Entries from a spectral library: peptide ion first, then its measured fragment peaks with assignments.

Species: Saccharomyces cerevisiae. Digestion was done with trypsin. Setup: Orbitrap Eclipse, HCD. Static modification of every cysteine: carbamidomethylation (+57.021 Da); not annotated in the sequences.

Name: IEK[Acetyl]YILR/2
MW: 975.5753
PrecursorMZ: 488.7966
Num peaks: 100
101.0711 21
102.0550 43 Imm-E
110.0714 40
120.0809 214
126.0915 589 Imm-K(ac)-NH3
129.0658 21
129.1025 26
136.0759 92 Imm-Y
143.1181 41 Imm-K(ac)
158.0926 44 y1-NH3
173.1289 16
175.1195 348 y1
181.5650 105
183.1134 33
185.1653 44
191.1182 19
197.1290 71
199.1082 26
199.1810 65 int. IL-CO
213.1611 19
215.1398 388 a2
219.1501 30
225.1243 34 b2-H2O
227.1763 27 int. IL
228.1353 16
240.1349 25
243.1346 206 b2
249.1609 32 int. YI-CO
254.1504 19
260.1608 22
262.1201 17
262.1517 29
271.1772 66 y2-NH3
276.1678 38
277.1558 21 int. YI
282.1459 164 int. EK[Acetyl]-H2O
288.2042 210 y2
290.1876 17
299.1729 17
300.1565 66 int. EK[Acetyl]
306.1826 76 int. K[Acetyl]Y-CO
324.1942 21
334.1772 50 int. K[Acetyl]Y
367.7325 90 y5++
368.9609 27
384.2608 26 y3-NH3
386.9718 18
393.1936 31
395.2308 38 b3-H2O
400.2300 17
400.9847 16
401.2881 246 y3
402.2453 18
407.2089 59
409.2203 27
413.2411 108 b3
419.2661 22
426.2465 24
434.1824 20
445.2094 69 int. EK[Acetyl]Y-H2O
447.2624 42 int. K[Acetyl]YI
452.1921 41
463.2200 35 int. EK[Acetyl]Y
465.9539 54
470.2054 18
470.2397 21
470.7858 139
478.9738 42
507.2358 130
508.2893 64
511.3252 19
524.2659 22
547.3277 19 y4-NH3
558.2930 17 b4-H2O
564.3522 752 y4
576.3030 23 b4
579.3369 19
634.3344 26
635.3524 31
637.2778 31
639.3254 21
654.3050 201
678.3965 32
686.3645 19
687.3309 32
717.4297 19 y5-NH3
734.4578 999 y5
736.4026 33
748.4421 18
749.3725 21
749.4407 51
753.3723 26
756.3521 78
765.4268 112
806.3849 29
815.4104 17
845.4895 82 y6-H2O
863.5004 884 y6
873.4848 28
953.4550 18
Assignment confidence: 99%

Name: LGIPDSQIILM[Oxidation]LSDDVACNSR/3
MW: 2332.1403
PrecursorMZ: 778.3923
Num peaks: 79
165.9698 48
171.1137 63 b2
175.1196 225 y1
181.5609 539
181.5712 511
185.1575 48
187.1449 107
195.6800 49
197.1288 84
198.5351 50
199.0721 83
201.1236 68
215.1398 143
231.0988 74
232.0965 57
233.1164 61
233.1316 67
241.0826 332
256.2019 74 a3
259.0934 100
262.1502 67 y2
262.9874 67
272.9710 88
284.0078 65
284.1976 78 b3
294.9532 510
299.0888 101
304.1628 143
308.1625 78
326.1724 115
330.1302 120
344.1822 85
360.1415 86
372.1778 159
387.1874 68
398.9979 64
428.1796 85
431.1781 90
451.2307 247
455.2151 656
467.2254 98
473.2254 234
480.2220 115
507.2502 94
536.2256 161 y4
541.2630 172
551.2591 98
562.8895 56
564.3177 102
568.2984 231
581.2651 72
607.2632 331 y5
654.3467 174
664.3441 77
666.2883 78
692.3516 70
706.3299 163 y6
720.4485 62
743.3679 128
761.3558 82
767.4363 114
821.3596 149 y7
824.4504 158 b8
913.4766 80
914.4755 167
936.3859 271 y8
937.5414 123 b9
954.5049 323
970.5016 999
1023.4172 414 y9
1067.5797 125
1083.5837 366
1136.5016 207 y10
1184.6329 586
1198.6586 83
1259.6616 81
1297.7041 93
1332.6245 79 y12-CH4SO
1838.2194 75
Assignment confidence: 99%

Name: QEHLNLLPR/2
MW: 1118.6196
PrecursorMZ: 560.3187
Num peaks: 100
110.0715 167 Imm-H
112.0872 51 Imm-R-NH3
120.0810 398
126.0916 831
128.0821 56
129.1024 71
133.0611 151
136.0760 197
143.1183 49
145.0975 108
157.1339 116
158.0929 89 y1-NH3
173.0928 79
173.1292 890
175.1196 913 y1
181.5679 270
185.1293 157
187.0719 46
191.1182 46
201.1240 262
212.1041 91
215.1402 59
235.1089 96
240.0990 67 b2-H2O
242.1871 46
251.1036 106
255.1459 68 y2-NH3
256.1665 53
257.1620 60
262.1518 52
263.1036 74
272.1729 145 y2
274.1885 192
284.1987 66
316.1517 215
329.1984 50
331.2216 299
333.1817 68
334.1779 59
341.2194 60
361.2010 45
361.2211 51
371.1876 47
378.1425 141 b3-NH3
385.2575 103 y3
386.1796 104
389.1972 163
395.1681 47 b3
402.1638 55
404.1903 128
407.2055 51
408.2365 45
417.1935 58
431.7681 154 y7++
432.2168 48
442.2719 70
449.2050 94
455.2631 79
468.7657 58
470.2727 50
472.2895 845
486.7667 116
498.3415 58 y4
500.2591 75
516.3149 109
525.2549 48
528.3141 87
531.3253 93
542.2817 438
542.8079 61
543.2673 81
543.3052 149
545.8181 134
551.3145 254 precursor-H2O++
551.8159 491
563.2932 80
605.2717 47 b5-NH3
607.8304 177
612.3845 259 y5
642.3956 356
660.3725 51
662.3611 92
665.3442 256
725.4698 262 y6
758.4537 74
761.4290 48
805.4595 425
814.4644 45
815.4612 93
836.4274 80
842.4146 48
848.4631 49 b7
862.5283 180 y7
918.5408 131
919.5010 124
920.4870 999
946.5378 133
964.5461 105
990.5386 100
1098.6675 56
Assignment confidence: 99%

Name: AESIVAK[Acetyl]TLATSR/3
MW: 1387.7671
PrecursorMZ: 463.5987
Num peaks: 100
126.0916 297 Imm-K(ac)-NH3
136.0760 47
143.0707 109
143.1182 44 Imm-K(ac)
155.0821 70
158.0927 27 y1-NH3
171.1135 55
173.0928 285 a2
173.1292 192
175.1197 120 y1
181.0980 31
181.5613 89
181.5716 58
185.1655 485
187.1446 34
199.1091 28
201.0877 176 b2
201.1241 108
213.1609 151
215.1400 25
242.1512 81
245.1248 38 y2-NH3
260.1976 43
262.1517 60 y2
270.1096 92 b3-H2O
284.1982 42 int. IVA
288.1205 70 b3
290.1472 27
294.1824 38
297.1872 29
300.1929 39 int. SIV
306.9463 30
312.1931 37
315.1970 59
325.1859 63
331.1920 32
337.1660 42
341.0188 34
341.2198 46 int. VAK[Acetyl]
342.0198 89
343.0174 41
343.1924 187
353.1771 29
353.2190 29
355.1994 32
359.0300 90
360.0303 217
361.0279 122
361.2022 437
363.1999 157 y3
365.1604 66
371.1867 294
371.2297 42 int. SIVA
373.2085 28 a4
383.1712 179
383.1946 36 b4-H2O
389.1973 999
393.1562 35
395.1714 133
400.7366 25 y7-H2O++
401.2050 27 b4
403.2313 34
407.2082 44
409.7426 26 y7++
411.1665 579
416.2267 40 y4-H2O
417.1922 486
424.2568 29
430.0906 159
431.0887 92
434.2372 460 y4
435.2029 33
436.2555 95 y8-H2O++
440.2879 38
445.2232 32
446.9497 25
454.2680 39
454.9742 56
458.2988 340
465.9542 98
474.9541 94
482.2621 32 b5-H2O
485.7891 33 y9-H2O++
547.3217 272 y5
549.3387 25
571.3837 75
573.3373 67
604.3440 25
630.3592 31 y6-H2O
642.4208 96
648.3694 391 y6
713.4574 646
800.4615 46 y7-H2O
812.5255 113
818.4752 92 y7
871.5024 69 y8-H2O
889.5120 166 y8
929.5443 28
970.5724 34 y9-H2O
988.5810 66 y9
Assignment confidence: 99%

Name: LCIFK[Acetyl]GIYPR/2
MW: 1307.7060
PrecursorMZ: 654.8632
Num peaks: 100
120.0809 47 Imm-F
126.0915 234 Imm-K(ac)-NH3
131.1181 212
133.0434 22 Imm-C(cam)
136.0759 46 Imm-Y
143.1181 12 Imm-K(ac)
157.1339 56
162.1028 13
166.0614 37
175.1195 104 y1
181.5623 58
181.5725 19
183.1134 19
185.1653 14
188.1398 12
207.1245 24
213.1604 15
228.1351 20 int. K[Acetyl]G
233.1656 21 int. IF-CO
235.1198 125
246.1274 291 a2
252.1095 15
255.1459 50 y2-NH3
257.0963 119
261.1601 14 int. IF
268.1666 12
272.1726 210 y2
274.1228 686 b2
284.0106 40
284.1254 24
284.1980 25
296.1981 100
313.0252 19
318.1821 58 int. FK[Acetyl]
337.1523 13
341.2190 40 int. K[Acetyl]GI
342.2027 36
345.1575 14
349.1624 19
375.2039 28 int. FK[Acetyl]G
383.1941 21
387.2071 126 b3
388.2283 21 y6++
398.2410 12
418.2103 32 y3-NH3
421.1919 45 int. CIF
431.2663 58 int. IFK[Acetyl]
435.2360 212 y3
438.2180 20
444.2295 17
460.2930 18
461.7618 33 y7++
478.2070 17
486.2733 15
488.2876 36 int. IFK[Acetyl]G
500.2889 19
506.2800 18 a4
515.8067 28
518.3047 14 y8++
520.2884 24
534.2731 35 b4
536.2847 16
544.2643 17
548.3207 47 y4
552.2801 13
557.3106 21
562.2725 14
564.3335 73
568.3466 13
569.3469 13
576.2952 13
591.2957 42 int. CIFK[Acetyl]
598.3182 18 y9++
605.3420 646 y5
606.3006 58
611.2953 33
647.3294 22
648.3139 19
651.3499 13
706.4215 16
718.3682 88
723.3777 13
733.4054 14 a6
761.4017 26 b6
765.4274 20
775.4473 444 y6
777.3391 13
831.4514 50
879.4742 13
908.5601 13
922.5151 999 y7
940.4023 25
960.4934 58
965.5031 22
1030.6069 29
1035.5996 889 y8
1058.5087 15
1074.5370 174
1127.6573 37
1195.6292 114 y9
Assignment confidence: 99%